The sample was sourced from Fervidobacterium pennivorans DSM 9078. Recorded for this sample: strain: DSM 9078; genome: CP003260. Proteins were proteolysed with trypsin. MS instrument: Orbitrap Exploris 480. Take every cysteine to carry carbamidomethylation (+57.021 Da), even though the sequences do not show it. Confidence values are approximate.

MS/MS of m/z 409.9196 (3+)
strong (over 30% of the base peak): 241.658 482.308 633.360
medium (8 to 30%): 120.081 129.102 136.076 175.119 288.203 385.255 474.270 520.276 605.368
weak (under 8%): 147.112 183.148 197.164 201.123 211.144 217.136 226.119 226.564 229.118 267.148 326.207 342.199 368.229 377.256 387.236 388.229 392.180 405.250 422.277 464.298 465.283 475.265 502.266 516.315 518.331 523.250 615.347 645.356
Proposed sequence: KYLDLIPPLR, confident
Formula: C59H98N14O14 | Matched intensity: 72% | Species: Fervidobacterium pennivorans | Observed mass: 1226.737 Da | Order not shown by the fragments: K1-L3
Fragment annotation: y4 at 482.308; y4^2+ at 241.658; b5 at 633.360; y3 at 385.255; y1 at 175.119; b4 at 520.276; Imm-Y at 136.076; a5 at 605.368; y2 at 288.203; int LD-CO at 201.123; b3 at 405.250; int YLD at 392.180; y4-NH3 at 465.283; y3-NH3 at 368.229; b4-H2O at 502.266; b3-H2O at 387.236; y4-H2O at 464.298; b5-H2O at 615.347; int IP at 211.144; a3 at 377.256; int LD at 229.118; int IP-CO at 183.148